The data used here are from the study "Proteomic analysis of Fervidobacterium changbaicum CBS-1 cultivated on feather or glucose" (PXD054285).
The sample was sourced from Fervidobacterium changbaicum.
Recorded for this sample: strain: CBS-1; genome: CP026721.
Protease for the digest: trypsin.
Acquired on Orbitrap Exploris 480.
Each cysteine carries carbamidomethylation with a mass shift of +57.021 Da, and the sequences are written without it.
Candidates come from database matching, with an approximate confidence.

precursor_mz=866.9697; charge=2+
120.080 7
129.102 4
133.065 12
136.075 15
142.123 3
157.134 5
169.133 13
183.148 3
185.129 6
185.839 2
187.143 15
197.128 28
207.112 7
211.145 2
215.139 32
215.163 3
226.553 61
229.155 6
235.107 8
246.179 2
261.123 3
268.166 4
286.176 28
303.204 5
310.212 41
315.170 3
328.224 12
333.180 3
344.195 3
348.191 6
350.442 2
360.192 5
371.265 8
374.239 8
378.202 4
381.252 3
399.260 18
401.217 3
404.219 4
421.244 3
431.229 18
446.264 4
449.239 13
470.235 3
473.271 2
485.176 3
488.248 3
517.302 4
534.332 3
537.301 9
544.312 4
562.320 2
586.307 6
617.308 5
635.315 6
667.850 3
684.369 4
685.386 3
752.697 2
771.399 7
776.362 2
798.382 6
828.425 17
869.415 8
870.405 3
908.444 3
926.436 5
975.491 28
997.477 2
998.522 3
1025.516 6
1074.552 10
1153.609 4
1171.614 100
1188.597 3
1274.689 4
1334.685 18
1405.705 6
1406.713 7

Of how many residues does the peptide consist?
The peptide has 16 residues.

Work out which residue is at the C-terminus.
Lysine (K).

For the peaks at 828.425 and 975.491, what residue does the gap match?
Subtraction gives 147.066, which matches the residue mass of phenylalanine (F) (147.068).

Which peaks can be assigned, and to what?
{"y2 +VK": 246.179, "y3 +G": 303.204, "y4 +A": 374.239, "y5 +Y": 537.301, "y6 +F": 684.369, "y7 +S": 771.399, "y8 +G": 828.425, "y9 +F": 975.491, "y9++": 488.248, "y10 +V": 1074.552, "y11 +P": 1171.614, "y11++": 586.307, "y12 +Y": 1334.685, "y12++": 667.850, "y13 +A": 1405.705, "b2 +IT": 215.139, "b3 +I": 328.224, "b4 +A": 399.260, "b5 +Y": 562.320, "y1-H2O": 129.102, "y2-NH3": 229.155, "y3-NH3": 286.176, "y11-H2O": 1153.609, "b2-H2O": 197.128, "b3-H2O": 310.212, "b4-H2O": 381.252, "b5-H2O": 544.312, "a2": 187.143, "a4": 371.265, "int IA-CO": 157.134, "int IA": 185.129, "int AY-CO": 207.112, "int AY": 235.107, "int YP": 261.123, "int PVF": 344.195, "int IAY": 348.191, "int YPV": 360.192, "int PVFG": 401.217, "int AYPV": 431.229, "int TIAY": 449.239, "int PVFGSF": 635.315, "imm(F)": 120.080, "imm(Y)": 136.075, "y13 isotope": 1406.713}

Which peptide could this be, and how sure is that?
ITIAYPVFGSFYAGVK, 95% or LTIAYPVFGSFYAGVK, 5%
The I/L forms fit the peaks equally well.

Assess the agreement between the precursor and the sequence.
Theoretical m/z 866.9691; mass error +0.7 ppm.

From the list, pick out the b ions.
b2, b3, b4 and b5.